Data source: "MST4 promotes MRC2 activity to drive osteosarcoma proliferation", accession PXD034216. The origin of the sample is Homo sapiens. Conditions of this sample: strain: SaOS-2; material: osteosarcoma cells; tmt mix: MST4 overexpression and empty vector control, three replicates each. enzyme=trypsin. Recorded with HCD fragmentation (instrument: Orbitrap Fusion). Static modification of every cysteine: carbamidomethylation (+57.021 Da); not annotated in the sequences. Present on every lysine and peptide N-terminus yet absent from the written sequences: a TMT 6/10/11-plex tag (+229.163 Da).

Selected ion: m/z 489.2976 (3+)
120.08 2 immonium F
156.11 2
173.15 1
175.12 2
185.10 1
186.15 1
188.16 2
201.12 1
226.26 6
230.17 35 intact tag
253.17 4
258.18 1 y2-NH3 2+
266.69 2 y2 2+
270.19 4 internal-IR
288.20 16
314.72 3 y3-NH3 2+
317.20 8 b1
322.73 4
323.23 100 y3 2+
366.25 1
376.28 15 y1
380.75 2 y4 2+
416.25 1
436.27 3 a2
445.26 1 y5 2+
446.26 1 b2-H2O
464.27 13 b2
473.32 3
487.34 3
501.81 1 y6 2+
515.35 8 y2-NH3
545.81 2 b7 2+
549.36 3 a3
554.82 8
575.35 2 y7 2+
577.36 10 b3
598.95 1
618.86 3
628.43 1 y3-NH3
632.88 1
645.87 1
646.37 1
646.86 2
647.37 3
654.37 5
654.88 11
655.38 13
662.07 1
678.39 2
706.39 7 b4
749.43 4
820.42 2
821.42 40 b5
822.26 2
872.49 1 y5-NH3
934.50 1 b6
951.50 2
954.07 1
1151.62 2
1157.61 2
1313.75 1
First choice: SFLEDIRK
Confidence: very strong
Modifications: only the fixed ones
Molecular formula: C61[13C]8H114N14[15N]2O18
Precursor error: +0.2 ppm
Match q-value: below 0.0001
From protein: 6-phosphogluconate dehydrogenase, decarboxylating (PGD, P52209)
Protein positions: 318-325
Order not shown by the fragments: none